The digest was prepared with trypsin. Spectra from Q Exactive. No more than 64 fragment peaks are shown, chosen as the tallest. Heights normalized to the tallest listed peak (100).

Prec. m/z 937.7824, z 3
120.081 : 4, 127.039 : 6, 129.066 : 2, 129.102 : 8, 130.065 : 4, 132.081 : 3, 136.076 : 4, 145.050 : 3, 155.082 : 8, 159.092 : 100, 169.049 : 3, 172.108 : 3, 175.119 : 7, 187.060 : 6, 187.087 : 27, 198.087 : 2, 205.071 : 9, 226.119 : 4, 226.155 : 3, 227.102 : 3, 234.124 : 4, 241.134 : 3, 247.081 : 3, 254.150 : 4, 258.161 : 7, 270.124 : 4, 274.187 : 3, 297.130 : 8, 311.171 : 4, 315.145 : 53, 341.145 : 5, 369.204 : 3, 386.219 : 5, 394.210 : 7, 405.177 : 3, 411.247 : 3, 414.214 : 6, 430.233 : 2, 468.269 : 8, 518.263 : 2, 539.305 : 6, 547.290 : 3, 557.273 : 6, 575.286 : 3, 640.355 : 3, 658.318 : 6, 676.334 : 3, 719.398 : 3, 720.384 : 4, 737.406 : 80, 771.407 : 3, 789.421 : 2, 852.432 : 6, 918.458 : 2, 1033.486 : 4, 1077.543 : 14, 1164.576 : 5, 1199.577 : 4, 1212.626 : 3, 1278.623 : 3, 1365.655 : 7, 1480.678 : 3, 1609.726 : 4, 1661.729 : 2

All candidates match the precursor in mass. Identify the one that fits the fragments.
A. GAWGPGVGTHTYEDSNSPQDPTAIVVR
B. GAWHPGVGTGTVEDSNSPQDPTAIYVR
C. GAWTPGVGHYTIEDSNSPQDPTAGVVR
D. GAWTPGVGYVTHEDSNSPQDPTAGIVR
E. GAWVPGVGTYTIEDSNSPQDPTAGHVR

GAWVPGVGTYTIEDSNSPQDPTAGHVR, choice E. Matching the b and y ions to the spectrum gives 4 for A, 4 for B, 4 for C, 4 for D and 19 for E.

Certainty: 0.99
Explained peaks:
y1: 175.119
y2: 274.187
y3: 411.247
y4: 468.269
y5: 539.305
y6: 640.355
y7: 737.406
y7++: 369.204
y8: 852.432
y10: 1077.543
y11: 1164.576
y12: 1278.623
y13: 1365.655
y14: 1480.678
y15: 1609.726
y23++: 1199.577
b2: 129.066
b3: 315.145
b4: 414.214
y7-H2O: 719.398
y7-NH3: 720.384
a4: 386.219
int(PG): 155.082
int(PQ): 226.119
int(VPG): 254.150
int(PGVG): 311.171
int(PQD): 341.145
int(PGVGTY): 575.286
immonium Y: 136.076
immonium W: 159.092